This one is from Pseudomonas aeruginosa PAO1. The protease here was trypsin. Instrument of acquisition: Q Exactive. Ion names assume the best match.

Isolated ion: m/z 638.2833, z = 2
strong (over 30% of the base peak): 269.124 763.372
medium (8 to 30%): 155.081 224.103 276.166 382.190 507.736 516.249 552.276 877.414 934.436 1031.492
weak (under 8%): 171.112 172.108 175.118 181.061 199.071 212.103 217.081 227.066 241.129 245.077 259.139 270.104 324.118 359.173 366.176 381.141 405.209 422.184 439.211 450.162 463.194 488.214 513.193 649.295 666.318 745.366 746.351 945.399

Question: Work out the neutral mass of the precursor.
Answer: 1274.552 Da, where the mass equals 2 times (m/z − 1.00728).

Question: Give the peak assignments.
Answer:
mz,ion
155.08,int. PG
175.12,y1
212.10,int. NP
217.08,a2
227.07,b2-H2O
245.08,b2
259.14,y2-NH3
269.12,int. PGN
276.17,y2
324.12,b3-H2O
359.17,int. PNF
366.18,int. PGNP
381.14,b4-H2O
382.19,y6^2
405.21,y3
439.21,y7^2
488.21,int. PNFE
507.74,y9-NH3^2
513.19,b5
516.25,y9^2
552.28,y4
649.30,y5-NH3
666.32,y5
745.37,y6-H2O
746.35,y6-NH3
763.37,y6
877.41,y7
934.44,y8
1031.49,y9

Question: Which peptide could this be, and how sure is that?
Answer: EDPGNPNFETR
Conf.: 0.99

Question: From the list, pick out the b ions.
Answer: b2 and b5.

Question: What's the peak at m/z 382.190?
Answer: The identity of the m/z 382.190 peak is y6^2: the last 6 residues (PNFETR), charge 2+.